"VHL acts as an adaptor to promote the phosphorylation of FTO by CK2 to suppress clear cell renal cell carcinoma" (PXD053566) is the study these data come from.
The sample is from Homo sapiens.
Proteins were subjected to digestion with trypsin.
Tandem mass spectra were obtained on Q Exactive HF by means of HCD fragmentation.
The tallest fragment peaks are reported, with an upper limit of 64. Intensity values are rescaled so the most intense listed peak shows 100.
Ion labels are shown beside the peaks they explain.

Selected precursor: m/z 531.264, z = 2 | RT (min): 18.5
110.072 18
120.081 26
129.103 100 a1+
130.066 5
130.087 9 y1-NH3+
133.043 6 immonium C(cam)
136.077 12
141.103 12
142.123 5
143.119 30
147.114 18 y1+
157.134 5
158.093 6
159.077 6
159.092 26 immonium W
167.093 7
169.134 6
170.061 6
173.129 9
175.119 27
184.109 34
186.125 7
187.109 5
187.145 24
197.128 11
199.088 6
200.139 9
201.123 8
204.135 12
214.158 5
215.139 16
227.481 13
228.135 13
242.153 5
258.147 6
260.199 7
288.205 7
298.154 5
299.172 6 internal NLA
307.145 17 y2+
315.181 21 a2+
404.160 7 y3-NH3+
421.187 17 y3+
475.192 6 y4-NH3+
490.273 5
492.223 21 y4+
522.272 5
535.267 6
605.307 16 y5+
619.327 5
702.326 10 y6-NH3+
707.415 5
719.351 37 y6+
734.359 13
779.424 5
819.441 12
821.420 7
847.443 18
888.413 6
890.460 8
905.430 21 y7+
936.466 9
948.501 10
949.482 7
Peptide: (+57.02)-VWNLANC(+57.02)K (prob. 85%)
Modifications: carbamidomethylation on the N-terminus and carbamidomethylation on C7
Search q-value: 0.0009
Protein match: Small ribosomal subunit protein RACK1 (RACK1, P63244)
Protein's organism: Homo sapiens
Measured neutral mass: 1060.513 Da
Order not shown by the fragments: none